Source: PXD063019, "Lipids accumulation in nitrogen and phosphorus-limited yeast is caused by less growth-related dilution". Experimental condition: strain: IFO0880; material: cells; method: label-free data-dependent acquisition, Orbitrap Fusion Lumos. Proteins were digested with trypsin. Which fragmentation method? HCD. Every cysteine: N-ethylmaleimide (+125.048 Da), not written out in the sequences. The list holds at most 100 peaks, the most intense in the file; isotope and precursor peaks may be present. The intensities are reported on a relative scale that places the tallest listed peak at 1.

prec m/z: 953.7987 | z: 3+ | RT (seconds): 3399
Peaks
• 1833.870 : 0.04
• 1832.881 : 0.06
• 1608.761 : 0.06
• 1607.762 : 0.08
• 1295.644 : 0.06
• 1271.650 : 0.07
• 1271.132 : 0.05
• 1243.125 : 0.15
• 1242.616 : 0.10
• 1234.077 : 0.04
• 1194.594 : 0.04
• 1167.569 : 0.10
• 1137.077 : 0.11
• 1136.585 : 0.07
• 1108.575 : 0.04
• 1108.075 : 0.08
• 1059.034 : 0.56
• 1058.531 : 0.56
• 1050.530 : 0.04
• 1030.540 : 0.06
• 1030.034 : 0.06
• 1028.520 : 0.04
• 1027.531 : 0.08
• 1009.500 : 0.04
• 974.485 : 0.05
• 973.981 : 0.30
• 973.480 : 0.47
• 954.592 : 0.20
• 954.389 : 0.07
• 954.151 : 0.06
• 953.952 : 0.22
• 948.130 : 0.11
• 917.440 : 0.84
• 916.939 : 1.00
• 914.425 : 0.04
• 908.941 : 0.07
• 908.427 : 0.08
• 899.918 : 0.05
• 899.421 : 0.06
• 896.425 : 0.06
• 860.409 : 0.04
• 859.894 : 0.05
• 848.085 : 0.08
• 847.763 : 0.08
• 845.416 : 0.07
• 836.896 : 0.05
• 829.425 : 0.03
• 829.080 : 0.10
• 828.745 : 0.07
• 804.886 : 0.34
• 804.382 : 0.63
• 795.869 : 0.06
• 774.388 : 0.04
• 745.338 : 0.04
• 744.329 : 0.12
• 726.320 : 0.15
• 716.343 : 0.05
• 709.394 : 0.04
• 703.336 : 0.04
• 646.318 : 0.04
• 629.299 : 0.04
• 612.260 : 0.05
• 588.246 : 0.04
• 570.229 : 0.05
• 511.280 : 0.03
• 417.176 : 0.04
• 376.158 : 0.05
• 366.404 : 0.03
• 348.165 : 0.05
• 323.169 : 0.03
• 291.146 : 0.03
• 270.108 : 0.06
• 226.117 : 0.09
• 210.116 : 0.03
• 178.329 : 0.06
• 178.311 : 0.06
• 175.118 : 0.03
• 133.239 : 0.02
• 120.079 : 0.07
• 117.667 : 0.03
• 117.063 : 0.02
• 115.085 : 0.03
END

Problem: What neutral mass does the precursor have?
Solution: The m/z less the proton mass (1.00728), all multiplied by 3, is 2858.374 Da.

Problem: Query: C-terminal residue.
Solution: Residue: arginine (R).

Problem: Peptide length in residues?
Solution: A total of 28 residues.

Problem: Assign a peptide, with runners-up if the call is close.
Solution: GGGFGPN[Deamidated]GVGLLPQPSQQGHQAQQQQSR, 98%

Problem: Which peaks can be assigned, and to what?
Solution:
  175.118 y1
  646.318 y5
  774.388 y6
  845.416 y7
  973.480 y8
  1167.569 y10
  1295.644 y11
  1607.762 y14
  804.382 y14++
  1832.881 y16
  916.939 y16++
  1030.034 y18++
  1058.531 y19++
  1108.075 y20++
  1136.585 y21++
  1242.616 y23++
  1271.132 y24++
  376.158 b5
  588.246 b7
  744.329 b9
  914.425 b11
  1027.531 b12
  629.299 y5-NH3
  703.336 y12-H2O++
  795.869 y14-NH3++
  859.894 y15-NH3++
  908.427 y16-NH3++
  570.229 b7-H2O
  726.320 b9-H2O
  896.425 b11-H2O
  1009.500 b12-H2O
  348.165 a5
  948.130 precursor-NH3+++
  226.117 int PQ
  270.108 int GPN[Deamidated]
  323.169 int PQP
  417.176 int FGPN[Deamidated]
  120.079 imm F
  745.338 b9 isotope
  804.886 y14++ isotope
  917.440 y16++ isotope
  974.485 y8 isotope
  1030.540 y18++ isotope
  1059.034 y19++ isotope
  1108.575 y20++ isotope
  1137.077 y21++ isotope
  1243.125 y23++ isotope
  1608.761 y14 isotope
  1833.870 y16 isotope

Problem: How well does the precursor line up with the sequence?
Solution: With a calculated m/z of 953.8009, the error comes to -2.3 ppm.